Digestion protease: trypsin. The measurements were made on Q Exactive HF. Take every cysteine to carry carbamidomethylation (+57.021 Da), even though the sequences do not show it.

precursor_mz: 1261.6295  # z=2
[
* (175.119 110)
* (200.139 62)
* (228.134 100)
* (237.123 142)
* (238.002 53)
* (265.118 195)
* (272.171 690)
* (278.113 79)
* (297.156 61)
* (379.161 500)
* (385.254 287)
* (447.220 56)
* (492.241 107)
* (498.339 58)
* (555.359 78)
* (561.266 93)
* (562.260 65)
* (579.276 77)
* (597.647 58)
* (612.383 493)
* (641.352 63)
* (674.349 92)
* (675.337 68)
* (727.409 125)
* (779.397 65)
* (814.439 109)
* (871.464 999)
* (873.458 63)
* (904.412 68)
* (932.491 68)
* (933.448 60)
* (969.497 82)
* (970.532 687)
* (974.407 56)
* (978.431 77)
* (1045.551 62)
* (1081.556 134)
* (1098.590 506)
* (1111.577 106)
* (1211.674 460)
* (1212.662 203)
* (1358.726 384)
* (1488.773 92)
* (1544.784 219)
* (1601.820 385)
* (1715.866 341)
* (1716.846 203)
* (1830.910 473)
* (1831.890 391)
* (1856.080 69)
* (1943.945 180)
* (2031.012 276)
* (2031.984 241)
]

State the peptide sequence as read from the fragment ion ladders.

Precursor m/z 1261.6295 at 2+ works out to 2521.244 Da neutral mass.

In the y series, reading runs from the C-terminus and begins at water plus a proton (19.018):
y1 175.119: +156.101 = R
y2 272.171: +97.052 = P
y3 385.254: +113.083 = L/I
y4 498.339: +113.085 = L/I
y5 555.359: +57.020 = G
y6 612.383: +57.024 = G
y7 727.409: +115.026 = D
y8 814.439: +87.030 = S
y9 871.464: +57.025 = G
y10 970.532: +99.068 = V
y11 1098.590: +128.058 = Q
y12 1211.674: +113.084 = L/I
y13 1358.726: +147.052 = F
y? 1601.820: +243.094 = a gap, perhaps D + Q, or E + N, or G + W
y? 1715.866: +114.046 = N
y? 1830.910: +115.044 = D
y? 2031.012: +200.102 = a gap, perhaps L/I + S, or T + V
Subtracting the last y ion from MH+: 491.24 = a stretch that the mass alone does not identify

Series: b; read from: N-terminus; start: a proton (1.007):
b2 265.118: +264.111 = a gap, perhaps T + Y
b3 379.161: +114.043 = N
b4 492.241: +113.080 = L/I
b5 579.276: +87.035 = S

Across the two ladders, b 579.276 to the complement of y 1830.910: 113.07 = L/I

Reading, N- to C-terminus: {264.111}NLSLDN{243.094}FLQVGSDGGLLPR (unresolved stretches are given as masses). Read L as L or I.

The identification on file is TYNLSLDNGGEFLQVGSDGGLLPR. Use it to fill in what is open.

TY accounts for the 264.111 gap (calc. 264.111).
GGE accounts for the 243.094 gap (calc. 243.086).
Total: 2521.245 Da calculated, 2521.244 Da from the precursor.

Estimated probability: 0.99
Assignments:
871.464  y9
272.171  y2
970.532  y10
1098.590  y11
379.161  b3
612.383  y6
1830.910  y18
1211.674  y12
1601.820  y16
1358.726  y13
1715.866  y17
385.254  y3
2031.012  y20
265.118  b2
237.123  a2
1081.556  y11-NH3
727.409  y7
175.119  y1
814.439  y8
492.241  b4
228.134  int(NL)
561.266  b5-H2O
674.349  b6-H2O
278.113  int(YN)
555.359  y5
579.276  b5
904.412  b8-NH3
675.337  b6-NH3
200.139  int(NL-CO)
498.339  y4
447.220  int(GEFL)